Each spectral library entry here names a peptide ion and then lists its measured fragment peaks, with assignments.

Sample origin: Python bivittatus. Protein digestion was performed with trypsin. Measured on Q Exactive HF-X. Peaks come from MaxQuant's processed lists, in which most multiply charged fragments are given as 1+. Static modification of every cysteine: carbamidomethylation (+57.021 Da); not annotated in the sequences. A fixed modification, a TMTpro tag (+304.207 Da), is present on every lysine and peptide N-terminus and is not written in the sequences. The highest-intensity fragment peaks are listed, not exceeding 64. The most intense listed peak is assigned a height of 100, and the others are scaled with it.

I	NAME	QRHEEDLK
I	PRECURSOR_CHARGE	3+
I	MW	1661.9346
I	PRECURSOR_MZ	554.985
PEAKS
110.072, 18 imm. H
112.087, 2 imm. R-NH3
175.119, 10
230.170, 6
232.177, 2
233.180, 5
246.156, 12
295.191, 3 b2^2
305.215, 10 tag ion
322.241, 3
323.225, 4
341.209, 2
355.207, 4 b3-NH3^2
387.182, 2
419.729, 2 b4-NH3^2
428.238, 3 b4^2
433.273, 3 b1
451.320, 10 y1
472.215, 7
484.249, 3 b5-NH3^2
492.762, 3 b5^2
501.767, 2
533.266, 3
547.351, 4
564.405, 13 y2
572.347, 3 b2-NH3
589.373, 4 b2
638.310, 3
759.363, 7
808.472, 5 y4
937.515, 3 y5
938.407, 3
939.408, 9
943.423, 5
944.425, 10
1074.576, 2 y6
1082.517, 10 b6-NH3
1099.544, 54 b6
1212.630, 2 b7
1230.640, 10
1270.629, 5
1278.655, 3
1325.642, 10
1335.680, 5
1340.672, 16
1342.666, 30
1348.691, 13
1350.694, 8
1352.709, 22
1354.704, 10
1358.732, 9
1370.659, 3
1376.679, 5
1378.690, 3
1380.697, 4
1430.767, 5
1433.779, 5
1484.780, 16
1489.798, 15
1501.802, 86
1506.818, 100
1530.799, 4
1645.913, 9
1662.942, 75 precursor
Confidence in the match: confident, 99%

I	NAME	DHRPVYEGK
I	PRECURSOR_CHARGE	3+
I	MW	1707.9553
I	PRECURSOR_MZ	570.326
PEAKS
110.072, 13 imm. H
112.087, 3 imm. R-NH3
136.076, 3 imm. Y
167.093, 6
169.134, 5
175.119, 7
209.543, 5
209.551, 4
230.170, 11
233.181, 5
248.194, 3
277.141, 6
294.167, 7
305.214, 9 tag ion
322.241, 3
323.225, 12
336.194, 3
348.257, 3
348.691, 7 b3-NH3^2
357.204, 5 b3^2
388.288, 3
397.216, 3 b4-NH3^2
420.241, 63 b1
442.273, 3
446.752, 3 b5-NH3^2
451.320, 8 y1
499.295, 4
508.341, 11 y2
542.337, 4
556.316, 3
601.318, 3 b7^2
637.383, 5 y3
696.375, 5 b3-NH3
782.392, 4
800.447, 9 y4
857.427, 4
899.514, 3 y5
996.569, 19 y6
1057.555, 3
1075.653, 8
1128.590, 33
1134.609, 61
1157.588, 6
1276.657, 7
1289.728, 100 y8
1323.677, 3
1370.665, 3
1380.699, 6
1386.691, 8
1388.687, 22
1392.709, 4
1394.714, 11
1396.718, 6
1398.727, 22
1400.727, 9
1426.719, 4
1476.793, 3
1479.797, 4
1530.799, 9
1534.818, 16
1547.824, 61
1552.840, 78
1580.828, 3
1708.964, 72 precursor
Confidence in the match: confident, 99%

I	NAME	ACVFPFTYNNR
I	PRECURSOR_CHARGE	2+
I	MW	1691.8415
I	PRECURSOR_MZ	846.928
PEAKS
120.081, 3 imm. F
136.076, 4 imm. Y
175.119, 11 y1
230.170, 12
233.180, 5
272.135, 3 y2-NH3
289.162, 2 y2
305.214, 11 tag ion
328.165, 3 int. PFT-H2O
346.176, 3 int. PFT
348.256, 6 a1
376.251, 14 b1
386.178, 3 y3-NH3
390.303, 5
418.299, 17
451.320, 4
508.287, 3 a2
531.383, 8
536.283, 12 b2
565.367, 9
566.269, 3 y4
582.361, 3
607.356, 5 a3
635.351, 15 b3
636.440, 3
644.467, 4
664.436, 8
667.317, 3 y5
754.425, 4 a4
782.418, 24 b4
805.398, 21
887.550, 3
894.410, 6 y7-NH3
911.437, 22 y7
964.509, 5
965.512, 7
1026.540, 3 b6
1028.505, 3
1041.479, 3 y8-NH3
1048.484, 8
1058.505, 14 y8
1127.586, 3 b7
1157.573, 8 y9
1162.569, 6
1275.655, 8
1317.605, 15 y10
1388.638, 5
1460.674, 4
1463.675, 5
1471.813, 3
1473.835, 4
1492.697, 4
1514.686, 9
1519.688, 18
1531.707, 67
1535.828, 7
1536.713, 100
1538.844, 5
1560.700, 3
1564.712, 6
1628.941, 8
1674.823, 3
1692.845, 65 precursor
1692.947, 28
Confidence in the match: confident, 99%

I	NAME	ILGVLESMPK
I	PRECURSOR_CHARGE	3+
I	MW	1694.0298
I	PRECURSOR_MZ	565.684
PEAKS
110.072, 2
120.081, 2
136.076, 1
175.119, 1
181.060, 3
199.071, 6 int. ES-H2O
215.139, 2 int. LE-CO
217.082, 1 int. ES
230.170, 5
243.134, 7 int. LE
294.706, 1
300.475, 1
305.214, 5 tag ion
312.155, 10 int. LES-H2O
323.225, 1
330.166, 2 int. LES
344.239, 3
388.287, 4
390.303, 2 a1
418.298, 12 b1
451.320, 21 y1
461.303, 1
531.383, 8 b2
547.370, 2
548.372, 100 y2
588.404, 35 b3
659.477, 9 a4
679.413, 1 y3
686.470, 2
687.472, 75 b4
766.445, 3 y4
800.556, 23 b5
929.598, 5 b6
998.620, 16 b7-H2O
1016.631, 6 b7
Confidence in the match: confident, 99%